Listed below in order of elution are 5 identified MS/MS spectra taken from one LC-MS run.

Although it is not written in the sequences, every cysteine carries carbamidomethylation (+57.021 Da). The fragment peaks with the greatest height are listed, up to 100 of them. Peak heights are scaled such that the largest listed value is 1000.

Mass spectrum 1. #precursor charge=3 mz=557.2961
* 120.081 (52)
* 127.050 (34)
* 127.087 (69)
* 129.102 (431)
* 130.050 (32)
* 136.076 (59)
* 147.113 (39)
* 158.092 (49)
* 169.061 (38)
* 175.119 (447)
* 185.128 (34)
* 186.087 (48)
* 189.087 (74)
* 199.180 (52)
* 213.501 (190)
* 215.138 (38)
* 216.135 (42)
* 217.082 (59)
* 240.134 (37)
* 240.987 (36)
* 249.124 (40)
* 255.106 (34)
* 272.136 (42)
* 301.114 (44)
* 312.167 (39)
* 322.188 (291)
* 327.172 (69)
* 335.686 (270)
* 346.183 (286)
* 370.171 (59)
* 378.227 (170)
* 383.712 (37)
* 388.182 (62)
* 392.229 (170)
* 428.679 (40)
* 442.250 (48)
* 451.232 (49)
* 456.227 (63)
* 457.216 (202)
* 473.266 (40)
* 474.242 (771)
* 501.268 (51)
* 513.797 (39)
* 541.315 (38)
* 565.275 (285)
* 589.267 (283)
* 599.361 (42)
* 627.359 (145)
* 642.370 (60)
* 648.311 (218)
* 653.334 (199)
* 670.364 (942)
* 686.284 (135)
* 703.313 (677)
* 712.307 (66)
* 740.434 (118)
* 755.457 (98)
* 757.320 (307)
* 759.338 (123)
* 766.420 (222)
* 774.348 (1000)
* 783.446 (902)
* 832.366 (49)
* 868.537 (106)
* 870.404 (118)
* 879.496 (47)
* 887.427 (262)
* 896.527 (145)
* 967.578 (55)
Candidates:
* NK(carb)RVEIIANDQGNR: 85%
Bond coverage: 10 of 13; Neutral mass: 1668.866 Da
Explained peaks: y1+ at 175.119; y3+ at 346.183; y4+ at 474.242; y5+ at 589.267; y6+ at 703.313; y7+ at 774.348; y8+ at 887.427; y10++ at 565.275; b3+ at 442.250; b4+ at 541.315; b5+ at 670.364; b5++ at 335.686; b6+ at 783.446; b6++ at 392.229; b7+ at 896.527; b8+ at 967.578; y1-NH3+ at 158.092; y2-NH3+ at 272.136; y4-NH3+ at 457.216; y6-NH3+ at 686.284; y7-NH3+ at 757.320; y8-NH3+ at 870.404; b5-NH3+ at 653.334; b5-NH3++ at 327.172; b6-NH3+ at 766.420; b6-NH3++ at 383.712; b7-NH3+ at 879.496; a5+ at 642.370; a7+ at 868.537; internal IA at 185.128; internal AN at 186.087; internal AND at 301.114

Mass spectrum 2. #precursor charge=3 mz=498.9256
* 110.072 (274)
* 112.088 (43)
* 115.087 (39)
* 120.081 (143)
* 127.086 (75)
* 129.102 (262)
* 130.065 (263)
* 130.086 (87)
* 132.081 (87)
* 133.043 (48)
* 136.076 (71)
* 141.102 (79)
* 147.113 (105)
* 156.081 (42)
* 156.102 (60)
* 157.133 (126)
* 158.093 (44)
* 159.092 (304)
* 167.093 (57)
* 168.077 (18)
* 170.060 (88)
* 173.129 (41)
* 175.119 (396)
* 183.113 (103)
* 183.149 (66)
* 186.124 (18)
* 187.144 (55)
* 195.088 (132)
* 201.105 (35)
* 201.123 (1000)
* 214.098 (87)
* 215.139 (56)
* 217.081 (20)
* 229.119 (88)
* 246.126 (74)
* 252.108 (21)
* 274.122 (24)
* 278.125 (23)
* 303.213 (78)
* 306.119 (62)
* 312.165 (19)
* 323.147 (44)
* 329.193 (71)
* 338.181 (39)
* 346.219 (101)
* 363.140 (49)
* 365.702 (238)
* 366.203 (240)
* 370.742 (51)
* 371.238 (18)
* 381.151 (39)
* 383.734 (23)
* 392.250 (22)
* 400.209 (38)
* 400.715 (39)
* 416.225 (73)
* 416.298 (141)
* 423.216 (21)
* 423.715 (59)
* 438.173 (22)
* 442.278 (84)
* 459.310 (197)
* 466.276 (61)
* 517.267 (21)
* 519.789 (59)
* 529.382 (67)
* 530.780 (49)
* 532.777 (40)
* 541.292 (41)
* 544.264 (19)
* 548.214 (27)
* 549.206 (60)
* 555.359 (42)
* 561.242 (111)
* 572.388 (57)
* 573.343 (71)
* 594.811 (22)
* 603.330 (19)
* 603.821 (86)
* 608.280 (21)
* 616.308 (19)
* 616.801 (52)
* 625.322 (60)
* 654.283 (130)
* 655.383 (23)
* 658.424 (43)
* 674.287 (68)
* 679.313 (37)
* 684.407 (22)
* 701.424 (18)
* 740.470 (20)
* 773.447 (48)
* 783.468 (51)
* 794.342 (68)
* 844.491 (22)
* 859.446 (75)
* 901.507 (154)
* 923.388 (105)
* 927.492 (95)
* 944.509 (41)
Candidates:
* DLQGHGADELIK(carb)R: 90%
Bond coverage: 10 of 12; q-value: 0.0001; Neutral mass: 1493.755 Da
Explained peaks: y1+ at 175.119; y2+ at 346.219; y3+ at 459.310; y4+ at 572.388; y5+ at 701.424; y8+ at 944.509; y9++ at 541.292; b2+ at 229.119; b6+ at 608.280; b7+ at 679.313; b8+ at 794.342; b9+ at 923.388; y1-NH3+ at 158.093; y2-NH3+ at 329.193; y3-NH3+ at 442.278; y4-NH3+ at 555.359; y5-NH3+ at 684.407; y8-NH3+ at 927.492; y9-NH3++ at 532.777; y11-NH3++ at 625.322; a2+ at 201.123; internal GHG at 252.108; internal QGH at 323.147; internal HGAD at 381.151; Imm-H at 110.072; Imm-R-NH3 at 112.088

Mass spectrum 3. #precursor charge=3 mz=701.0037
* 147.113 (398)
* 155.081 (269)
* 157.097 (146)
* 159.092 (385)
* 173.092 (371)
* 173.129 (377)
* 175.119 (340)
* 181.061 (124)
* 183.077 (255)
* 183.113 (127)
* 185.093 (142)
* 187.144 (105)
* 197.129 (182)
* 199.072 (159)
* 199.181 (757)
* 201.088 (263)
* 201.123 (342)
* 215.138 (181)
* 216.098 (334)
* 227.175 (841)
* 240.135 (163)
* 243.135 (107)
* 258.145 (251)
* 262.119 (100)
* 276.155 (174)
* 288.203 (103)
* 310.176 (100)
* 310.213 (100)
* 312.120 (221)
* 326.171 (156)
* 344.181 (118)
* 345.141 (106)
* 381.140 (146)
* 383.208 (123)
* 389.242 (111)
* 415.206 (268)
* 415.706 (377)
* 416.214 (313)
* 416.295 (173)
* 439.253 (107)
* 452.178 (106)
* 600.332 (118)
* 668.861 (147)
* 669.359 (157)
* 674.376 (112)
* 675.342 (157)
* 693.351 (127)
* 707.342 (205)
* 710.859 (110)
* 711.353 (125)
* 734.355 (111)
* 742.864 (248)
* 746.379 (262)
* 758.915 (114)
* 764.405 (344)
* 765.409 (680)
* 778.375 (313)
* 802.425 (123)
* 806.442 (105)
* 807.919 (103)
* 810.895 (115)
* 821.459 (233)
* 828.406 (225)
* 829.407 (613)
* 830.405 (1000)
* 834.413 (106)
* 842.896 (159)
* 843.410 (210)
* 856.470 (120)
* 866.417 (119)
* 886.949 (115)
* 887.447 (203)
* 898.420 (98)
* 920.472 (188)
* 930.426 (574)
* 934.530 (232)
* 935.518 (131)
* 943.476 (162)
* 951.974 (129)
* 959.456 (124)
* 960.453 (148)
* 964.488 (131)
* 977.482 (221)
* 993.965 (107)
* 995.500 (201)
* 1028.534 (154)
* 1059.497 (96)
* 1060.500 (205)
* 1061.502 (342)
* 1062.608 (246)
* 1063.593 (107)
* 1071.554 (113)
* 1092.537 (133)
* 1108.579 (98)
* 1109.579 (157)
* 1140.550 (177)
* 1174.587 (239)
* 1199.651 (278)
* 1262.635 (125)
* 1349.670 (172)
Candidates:
* LSSQEAASSFGDDRM(ox)LIEK selected as M+1: 99%
Bond coverage: 10 of 18; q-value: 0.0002; Neutral mass: 2099.989 Da (M+1 peak)
Explained peaks: y1+ at 147.113; y2+ at 276.155; y3+ at 389.242; y9+ at 1092.537; y12++ at 707.342; y13++ at 742.864; y14++ at 778.375; y15++ at 842.896; y18++ at 993.965; b2+ at 201.123; b4+ at 416.214; y2-H2O+ at 258.145; y9-CH4SO+ at 1028.534; y11-CH4SO+ at 1262.635; y12-CH4SO+ at 1349.670; y12-CH4SO++ at 675.342; y13-CH4SO++ at 710.859; y14-CH4SO++ at 746.379; y15-CH4SO++ at 810.895; y16-NH3++ at 898.420; b2-H2O+ at 183.113; a2+ at 173.129

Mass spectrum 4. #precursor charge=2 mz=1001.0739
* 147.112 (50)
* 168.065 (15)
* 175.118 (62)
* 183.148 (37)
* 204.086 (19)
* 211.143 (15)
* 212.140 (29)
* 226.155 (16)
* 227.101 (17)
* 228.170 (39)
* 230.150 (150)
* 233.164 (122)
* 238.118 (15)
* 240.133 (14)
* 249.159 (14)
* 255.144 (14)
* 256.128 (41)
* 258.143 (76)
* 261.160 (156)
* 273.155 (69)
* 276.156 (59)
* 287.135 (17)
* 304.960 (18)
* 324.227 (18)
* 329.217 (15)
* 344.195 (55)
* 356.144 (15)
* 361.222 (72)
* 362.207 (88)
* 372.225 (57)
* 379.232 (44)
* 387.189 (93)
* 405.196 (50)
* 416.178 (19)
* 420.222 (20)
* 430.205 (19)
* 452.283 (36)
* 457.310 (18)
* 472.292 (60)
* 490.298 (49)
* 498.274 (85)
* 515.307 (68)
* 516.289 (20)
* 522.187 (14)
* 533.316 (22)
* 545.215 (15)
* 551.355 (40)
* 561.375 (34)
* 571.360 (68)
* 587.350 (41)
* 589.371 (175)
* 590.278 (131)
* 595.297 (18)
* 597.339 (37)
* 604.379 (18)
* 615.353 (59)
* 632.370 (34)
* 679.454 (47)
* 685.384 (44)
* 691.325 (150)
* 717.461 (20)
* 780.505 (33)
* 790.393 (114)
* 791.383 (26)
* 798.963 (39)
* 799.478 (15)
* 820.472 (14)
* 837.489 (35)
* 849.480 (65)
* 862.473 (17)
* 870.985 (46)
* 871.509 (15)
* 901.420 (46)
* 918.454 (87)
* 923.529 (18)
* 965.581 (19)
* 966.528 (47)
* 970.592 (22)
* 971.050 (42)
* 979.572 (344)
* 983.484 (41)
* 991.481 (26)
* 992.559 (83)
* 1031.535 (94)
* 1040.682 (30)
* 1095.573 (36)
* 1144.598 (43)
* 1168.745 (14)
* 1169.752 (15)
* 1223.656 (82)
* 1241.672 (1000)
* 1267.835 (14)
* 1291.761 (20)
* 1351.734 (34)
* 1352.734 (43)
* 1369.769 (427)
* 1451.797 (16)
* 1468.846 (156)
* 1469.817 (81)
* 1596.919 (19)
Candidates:
* LFTK(carb)VKPLLQVTGQEEK: 90%
Bond coverage: 13 of 16; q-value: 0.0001; Neutral mass: 2000.133 Da
Explained peaks: y1+ at 147.112; y2+ at 276.156; y3+ at 405.196; y5+ at 590.278; y6+ at 691.325; y7+ at 790.393; y8+ at 918.454; y9+ at 1031.535; y11+ at 1241.672; y12+ at 1369.769; y12++ at 685.384; y13+ at 1468.846; y14++ at 820.472; y15++ at 870.985; b2+ at 261.160; b3+ at 362.207; b4+ at 533.316; b5+ at 632.370; b8+ at 970.592; b14+ at 1596.919; b14++ at 798.963; y2-H2O+ at 258.143; y3-H2O+ at 387.189; y8-NH3+ at 901.420; y11-H2O+ at 1223.656; y12-H2O+ at 1351.734; y12-NH3+ at 1352.734; y13-NH3+ at 1451.797; y15-NH3++ at 862.473; b3-H2O+ at 344.195; b4-H2O+ at 515.307; b4-NH3+ at 516.289; b5-NH3+ at 615.353; a2+ at 233.164; a5+ at 604.379; prec-NH3++ at 992.559; internal PL-CO at 183.148; internal PL at 211.143; internal KP at 226.155; internal VK at 228.170; internal TK(carb)-H2O at 255.144; internal TK(carb) at 273.155; internal TGQ at 287.135; internal PLL at 324.227; internal TK(carb)V at 372.225; internal TGQE at 416.178; internal FTK(carb) at 420.222; internal PLLQ at 452.283; internal PLLQV at 551.355

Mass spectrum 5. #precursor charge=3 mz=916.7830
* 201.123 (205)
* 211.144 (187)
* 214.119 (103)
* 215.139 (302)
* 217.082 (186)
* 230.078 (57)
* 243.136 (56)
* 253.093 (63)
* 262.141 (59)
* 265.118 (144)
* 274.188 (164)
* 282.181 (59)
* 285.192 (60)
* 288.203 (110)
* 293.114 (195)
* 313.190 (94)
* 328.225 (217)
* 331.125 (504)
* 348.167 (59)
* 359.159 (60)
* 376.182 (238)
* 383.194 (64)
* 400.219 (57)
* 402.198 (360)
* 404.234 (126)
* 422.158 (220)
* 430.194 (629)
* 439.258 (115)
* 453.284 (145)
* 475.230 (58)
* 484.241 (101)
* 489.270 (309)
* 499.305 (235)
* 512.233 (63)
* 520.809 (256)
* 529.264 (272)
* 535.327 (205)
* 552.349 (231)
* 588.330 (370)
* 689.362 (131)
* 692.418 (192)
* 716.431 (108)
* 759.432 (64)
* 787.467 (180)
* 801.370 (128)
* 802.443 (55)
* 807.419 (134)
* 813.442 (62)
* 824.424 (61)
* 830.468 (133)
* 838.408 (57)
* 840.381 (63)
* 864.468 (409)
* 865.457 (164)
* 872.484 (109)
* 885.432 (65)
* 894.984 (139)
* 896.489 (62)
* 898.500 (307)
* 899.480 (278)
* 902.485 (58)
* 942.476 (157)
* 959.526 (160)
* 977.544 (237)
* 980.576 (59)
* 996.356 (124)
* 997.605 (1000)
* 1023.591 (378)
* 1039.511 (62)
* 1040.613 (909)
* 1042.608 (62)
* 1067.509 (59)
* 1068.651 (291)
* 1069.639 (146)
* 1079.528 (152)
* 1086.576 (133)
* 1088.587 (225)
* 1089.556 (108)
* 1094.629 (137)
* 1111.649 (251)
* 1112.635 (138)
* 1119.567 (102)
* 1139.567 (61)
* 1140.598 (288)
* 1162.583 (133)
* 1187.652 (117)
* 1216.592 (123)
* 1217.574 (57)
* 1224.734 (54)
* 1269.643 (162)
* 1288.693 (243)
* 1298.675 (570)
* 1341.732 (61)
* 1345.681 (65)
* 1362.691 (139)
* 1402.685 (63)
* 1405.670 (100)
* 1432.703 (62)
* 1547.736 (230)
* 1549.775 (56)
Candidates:
* TDNVVSNASCTTNCLAPLAK(carb)VINDK: 90%
Bond coverage: 14 of 24; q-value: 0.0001; Neutral mass: 2747.327 Da
Explained peaks: y2+ at 262.141; y3+ at 376.182; y4+ at 489.270; y5+ at 588.330; y6+ at 759.432; y7+ at 830.468; y9+ at 1040.613; y9++ at 520.809; y10+ at 1111.649; y11+ at 1224.734; b2+ at 217.082; b3+ at 331.125; b4+ at 430.194; b5+ at 529.264; b8+ at 801.370; y3-NH3+ at 359.159; y7-NH3+ at 813.442; y9-NH3+ at 1023.591; y10-NH3+ at 1094.629; b5-NH3+ at 512.233; a4+ at 402.198; internal LAP at 282.181; internal NVV at 313.190; internal NVVS at 400.219; internal PLAK(carb) at 453.284; internal PLAK(carb)V at 552.349

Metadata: Sample: Dreissena polymorpha. Cleaved with trypsin. The instrument in this experiment was Q Exactive.